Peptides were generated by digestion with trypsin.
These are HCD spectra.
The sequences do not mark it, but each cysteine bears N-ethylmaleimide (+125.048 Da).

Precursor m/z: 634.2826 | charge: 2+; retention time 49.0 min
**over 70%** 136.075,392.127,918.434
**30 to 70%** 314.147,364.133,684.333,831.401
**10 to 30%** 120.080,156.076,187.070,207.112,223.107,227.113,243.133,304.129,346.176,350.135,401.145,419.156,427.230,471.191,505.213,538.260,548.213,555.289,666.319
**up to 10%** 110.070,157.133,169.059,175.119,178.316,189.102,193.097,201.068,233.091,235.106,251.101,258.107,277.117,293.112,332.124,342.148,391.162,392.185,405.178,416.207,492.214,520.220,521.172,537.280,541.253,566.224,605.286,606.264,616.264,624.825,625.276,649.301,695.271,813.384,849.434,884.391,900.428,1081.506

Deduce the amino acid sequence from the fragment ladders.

With a charge of 2+, the precursor at m/z 634.2826 amounts to 1266.551 Da as a neutral molecule.

Here is the y series, read from the C-terminus and starting from water plus a proton (19.018):
y1 156.076: +137.058 = H
y2 227.113: +71.037 = A
y3 314.147: +87.034 = S
y4 427.230: +113.083 = L/I
y5 555.289: +128.059 = Q
y6 684.333: +129.044 = E
y7 831.401: +147.068 = F
y8 918.434: +87.033 = S
y9 1081.506: +163.072 = Y
Remaining mass between the last y ion and MH+: 186.05 = tentatively A + D, or E + G, order unknown

b ladder as read from the N-terminus, with a proton (1.007) as the base:
b? 187.070: +186.063 = tentatively W, or A + D, or E + G, order unknown
b? 350.135: +163.065 = Y

Sequence with mass gaps: [186.063]YSFEQLSAH. L is written for L/I.

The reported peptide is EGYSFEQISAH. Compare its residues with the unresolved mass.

186.063: EG, 186.064 by calculation
Total: 1266.552 Da calculated, 1266.551 Da from the precursor.

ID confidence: 99%
Peak labels: 110.07 (immonium H), 120.08 (immonium F), 136.08 (immonium Y), 156.08 (y1), 169.06 (b2-H2O), 187.07 (b2), 223.11 (int(YS-CO)), 227.11 (y2), 233.09 (int(YS-H2O)), 251.10 (int(YS)), 258.11 (int(EQ)), 277.12 (int(FE)), 314.15 (y3), 332.12 (b3-H2O), 350.14 (b3), 405.18 (int(FEQ)), 416.21 (y7(2+)), 419.16 (b4-H2O), 427.23 (y4), 537.28 (y5-H2O), 538.26 (y5-NH3), 541.25 (y9(2+)), 555.29 (y5), 566.22 (b5-H2O), 625.28 (precursor-H2O(2+)), 666.32 (y6-H2O), 684.33 (y6), 695.27 (b6-H2O), 813.38 (y7-H2O), 831.40 (y7), 900.43 (y8-H2O), 918.43 (y8), 1081.51 (y9)